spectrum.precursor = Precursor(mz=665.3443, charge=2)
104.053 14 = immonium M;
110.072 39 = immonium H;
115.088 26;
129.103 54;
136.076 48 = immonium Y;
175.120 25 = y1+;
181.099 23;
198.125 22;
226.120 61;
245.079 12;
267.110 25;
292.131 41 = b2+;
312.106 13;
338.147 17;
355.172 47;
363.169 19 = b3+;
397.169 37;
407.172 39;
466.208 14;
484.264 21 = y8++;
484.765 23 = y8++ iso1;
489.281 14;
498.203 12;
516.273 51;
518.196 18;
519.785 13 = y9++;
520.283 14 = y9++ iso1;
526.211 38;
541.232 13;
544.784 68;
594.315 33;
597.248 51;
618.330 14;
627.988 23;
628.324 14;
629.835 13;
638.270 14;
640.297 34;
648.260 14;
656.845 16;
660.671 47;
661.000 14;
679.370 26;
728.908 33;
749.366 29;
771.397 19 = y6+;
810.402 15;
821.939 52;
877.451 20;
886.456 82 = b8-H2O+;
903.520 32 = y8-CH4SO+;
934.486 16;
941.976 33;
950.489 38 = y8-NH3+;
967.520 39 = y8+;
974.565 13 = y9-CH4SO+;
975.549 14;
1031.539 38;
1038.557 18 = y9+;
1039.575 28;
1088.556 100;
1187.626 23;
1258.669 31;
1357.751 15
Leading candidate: YQAPVVVM[Oxidation]HNR [90%]
PTMs: oxidation on M8
Precursor mass error: +6.1 ppm
Backbone bonds with an ion: 4 of 10
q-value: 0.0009
From protein: Dihydropteroate synthase (DEACI_0549, A0A8S0Y1S9)
Residues: 259-269
Measured neutral mass: 1328.674 Da

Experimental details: The sample originates from Acididesulfobacillus acetoxydans. The sample: strain: DSM 29876; material: cells; medium: anoxic basal medium with glycerol and yeast extract; time: mid-exponential phase; treatment: sulfate as electron acceptor (20 mM sulfate). Digestion: trypsin. Instrument: Orbitrap Exploris 480 (fragmentation by HCD).